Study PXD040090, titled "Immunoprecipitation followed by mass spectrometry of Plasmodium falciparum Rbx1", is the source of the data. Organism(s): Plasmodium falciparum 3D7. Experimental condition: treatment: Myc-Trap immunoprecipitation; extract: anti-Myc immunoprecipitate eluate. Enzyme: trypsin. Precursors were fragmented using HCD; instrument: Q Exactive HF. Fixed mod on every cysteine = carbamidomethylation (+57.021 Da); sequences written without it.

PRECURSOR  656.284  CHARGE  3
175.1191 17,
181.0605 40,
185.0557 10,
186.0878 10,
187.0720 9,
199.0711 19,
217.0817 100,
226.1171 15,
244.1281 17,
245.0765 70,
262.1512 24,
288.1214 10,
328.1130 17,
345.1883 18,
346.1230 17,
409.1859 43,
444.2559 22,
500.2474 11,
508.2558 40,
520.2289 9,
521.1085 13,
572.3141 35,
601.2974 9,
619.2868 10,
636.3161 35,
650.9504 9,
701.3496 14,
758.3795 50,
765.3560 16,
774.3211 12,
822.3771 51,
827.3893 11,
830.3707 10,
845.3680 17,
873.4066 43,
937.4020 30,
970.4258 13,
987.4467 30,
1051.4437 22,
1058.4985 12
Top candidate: DETADKNAANN[Deamidated]GEQVM[Oxidation]SR - very high, 98%
PTMs: deamidation on N11 and oxidation on M16
Share of listed intensity explained: 80%
Backbone bonds with an ion: 13 of 17
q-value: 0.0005
From protein: Knob-associated histidine-rich protein (PF3D7_0202000, Q9TY99)
Organism: Plasmodium falciparum
Precursor neutral mass: 1965.830 Da
Order not shown by the fragments: D1-E2, A4-N7
Assignments: 175.12 y1, 186.09 int. NA, 187.07 int. AD, 217.08 a2, 244.13 int. DK, 245.08 b2, 262.15 y2, 288.12 int. TAD, 328.11 b3-H2O, 345.19 y3-CH4SO, 346.12 b3, 409.19 y3, 444.26 y4-CH4SO, 508.26 y4, 572.31 y5-CH4SO, 619.29 y5-NH3, 636.32 y5, 758.38 y7-CH4SO, 765.36 y6, 774.32 b7, 822.38 y7, 845.37 b8, 873.41 y8-CH4SO, 937.40 y8, 987.45 y9-CH4SO, 1051.44 y9